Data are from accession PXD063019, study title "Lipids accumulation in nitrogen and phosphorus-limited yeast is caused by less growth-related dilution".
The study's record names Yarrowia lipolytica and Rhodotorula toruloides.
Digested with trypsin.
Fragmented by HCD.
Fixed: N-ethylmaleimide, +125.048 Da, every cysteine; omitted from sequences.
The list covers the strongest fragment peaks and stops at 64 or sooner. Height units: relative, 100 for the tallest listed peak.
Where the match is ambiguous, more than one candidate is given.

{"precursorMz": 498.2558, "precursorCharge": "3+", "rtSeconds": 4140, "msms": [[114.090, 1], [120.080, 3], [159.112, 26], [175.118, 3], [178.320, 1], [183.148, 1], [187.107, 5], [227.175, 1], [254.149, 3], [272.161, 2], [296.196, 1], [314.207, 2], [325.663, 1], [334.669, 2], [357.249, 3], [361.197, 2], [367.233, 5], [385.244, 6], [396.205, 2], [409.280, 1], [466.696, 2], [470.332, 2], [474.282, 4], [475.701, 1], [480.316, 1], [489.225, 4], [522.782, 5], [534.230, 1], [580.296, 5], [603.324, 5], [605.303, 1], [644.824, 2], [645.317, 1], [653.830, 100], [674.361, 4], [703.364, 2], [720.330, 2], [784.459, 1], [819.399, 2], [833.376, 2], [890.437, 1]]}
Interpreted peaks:
y1: 175.118
y2: 361.197
y3: 474.282
y4: 603.324
y5: 674.361
y8(2+): 522.782
y9(2+): 580.296
y10(2+): 653.830
y11(2+): 703.364
b2: 187.107
b5: 605.303
b6: 720.330
b7: 819.399
b8: 890.437
y10-18(2+): 644.824
y10-17(2+): 645.317
a2: 159.112
internal FDRD: 534.230
immonium F: 120.080
Suggested sequence: SVFDRDVAEIWR
Confidence: firm
Alternatives: none
Molecular formula: C67H101N19O20
Theoretical neutral mass: 1491.7470 Da
Error: -1.0 ppm
Share of listed intensity explained: 79%
Bond coverage: 11 of 11
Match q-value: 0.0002
Order taken from the database: none